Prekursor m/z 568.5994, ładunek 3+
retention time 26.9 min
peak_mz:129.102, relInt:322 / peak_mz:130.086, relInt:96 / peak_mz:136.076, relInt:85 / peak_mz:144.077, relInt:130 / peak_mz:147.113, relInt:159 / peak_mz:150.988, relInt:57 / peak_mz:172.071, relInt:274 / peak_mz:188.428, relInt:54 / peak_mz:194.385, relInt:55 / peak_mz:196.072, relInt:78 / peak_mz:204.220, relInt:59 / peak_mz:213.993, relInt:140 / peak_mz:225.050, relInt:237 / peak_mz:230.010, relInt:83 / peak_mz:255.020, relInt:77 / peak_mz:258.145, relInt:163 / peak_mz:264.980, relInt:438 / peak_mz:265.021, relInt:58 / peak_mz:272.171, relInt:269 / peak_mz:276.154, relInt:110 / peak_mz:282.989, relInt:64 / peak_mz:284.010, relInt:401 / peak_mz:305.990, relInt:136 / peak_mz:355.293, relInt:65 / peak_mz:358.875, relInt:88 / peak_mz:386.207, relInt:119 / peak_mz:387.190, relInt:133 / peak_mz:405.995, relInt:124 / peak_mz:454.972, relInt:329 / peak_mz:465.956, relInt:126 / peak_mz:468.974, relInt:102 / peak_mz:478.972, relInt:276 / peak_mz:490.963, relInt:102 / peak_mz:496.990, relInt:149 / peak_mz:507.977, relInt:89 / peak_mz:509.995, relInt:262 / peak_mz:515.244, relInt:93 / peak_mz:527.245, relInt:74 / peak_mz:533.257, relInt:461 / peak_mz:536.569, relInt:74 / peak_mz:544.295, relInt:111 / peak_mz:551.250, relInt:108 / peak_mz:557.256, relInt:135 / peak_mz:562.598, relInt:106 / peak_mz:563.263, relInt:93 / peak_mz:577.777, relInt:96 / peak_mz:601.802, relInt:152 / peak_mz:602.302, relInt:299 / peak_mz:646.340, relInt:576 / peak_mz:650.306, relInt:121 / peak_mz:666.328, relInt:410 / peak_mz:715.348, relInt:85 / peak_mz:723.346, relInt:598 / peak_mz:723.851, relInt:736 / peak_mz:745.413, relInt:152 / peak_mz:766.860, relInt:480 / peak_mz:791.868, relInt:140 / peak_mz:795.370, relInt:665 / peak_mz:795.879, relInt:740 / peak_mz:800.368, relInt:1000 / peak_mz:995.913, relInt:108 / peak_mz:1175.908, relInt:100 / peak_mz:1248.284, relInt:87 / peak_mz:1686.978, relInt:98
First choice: NGSNEDRGEVLEQEK, near certain
Chemical formula: C67H110N22O30 | Explained intensity: 51% | Bonds covered: 11 of 14 | Precursor neutral mass: 1702.776 Da | Order not fixed by the main ion series: R7-E9, E12-Q13
Fragment annotation:
795.879 y14 2+ isotope
723.851 y12 2+ isotope
795.370 y14 2+
723.346 y12 2+
646.340 y5
766.860 y13 2+
533.257 y4
666.328 y11 2+
129.102 y1-H2O
172.071 b2
258.145 y2-H2O
147.113 y1
601.802 y10 2+
745.413 y6
387.190 y3-NH3
144.077 a2
386.207 y3-H2O
544.295 y9 2+
276.154 y2
562.598 precursor-H2O 3+
130.086 y1-NH3
515.244 y4-H2O

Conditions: This one is from Homo sapiens. The fragmentation method was HCD.